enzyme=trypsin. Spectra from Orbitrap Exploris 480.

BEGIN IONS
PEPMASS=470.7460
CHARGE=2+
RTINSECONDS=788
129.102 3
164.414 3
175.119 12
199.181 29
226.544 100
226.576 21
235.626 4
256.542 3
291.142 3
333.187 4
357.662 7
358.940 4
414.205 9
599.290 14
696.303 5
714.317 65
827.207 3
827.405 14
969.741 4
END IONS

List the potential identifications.
1. IIDEHASR | 99%

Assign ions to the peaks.
175.119 y1
333.187 y3
235.626 y4++
599.290 y5
714.317 y6
357.662 y6++
827.405 y7
414.205 y7++
291.142 y5-H2O++
696.303 y6-H2O
199.181 a2

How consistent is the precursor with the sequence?
Referenced to the computed m/z of 470.7460, the error is +0.1 ppm.

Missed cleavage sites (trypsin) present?
The peptide contains none.

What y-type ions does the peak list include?
y1, y3, y4, y5, y6 and y7.

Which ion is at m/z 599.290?
Ion: y5. m/z: 599.290. Corresponds to the last 5 residues (EHASR), charge 1+.